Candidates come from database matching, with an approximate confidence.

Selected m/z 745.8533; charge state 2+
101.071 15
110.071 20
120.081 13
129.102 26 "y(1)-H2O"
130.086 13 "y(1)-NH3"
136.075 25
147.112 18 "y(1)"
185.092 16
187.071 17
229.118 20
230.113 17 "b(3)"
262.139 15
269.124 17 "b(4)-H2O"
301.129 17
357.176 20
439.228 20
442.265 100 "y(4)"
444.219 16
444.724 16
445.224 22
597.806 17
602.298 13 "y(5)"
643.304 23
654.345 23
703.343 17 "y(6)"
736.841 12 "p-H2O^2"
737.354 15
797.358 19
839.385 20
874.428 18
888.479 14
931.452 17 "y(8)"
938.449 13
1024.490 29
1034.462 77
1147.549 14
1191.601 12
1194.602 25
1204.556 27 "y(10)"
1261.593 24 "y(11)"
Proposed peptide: ATGGLC[Carbamidomethyl]DLTC[Carbamidomethyl]PPTK [95%]
Modified residues: carbamidomethylation on C6 and carbamidomethylation on C10 | Elemental formula: C61H103N17O22S2 | Calculated monoisotopic mass: 1489.6905 Da | Precursor mass error: +1.0 ppm | Bonds covered: 7 of 13 | Protein match: Mucin-5B (MUC5B, Q9HC84) | Protein positions: 5350-5363 | Species: Homo sapiens | Neutral mass: 1489.692 Da | Residues the ladder does not order: A1-G3, L5-C6, D7-L8, P11-T13

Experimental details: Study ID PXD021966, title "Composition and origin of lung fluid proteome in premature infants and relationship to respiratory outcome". Source species: Homo sapiens. Experimental condition: material: tracheal aspirate; clinical group: intubated premature infant with lung injury. Digestion of the proteins employed trypsin. How were the spectra acquired? On Q Exactive, using HCD.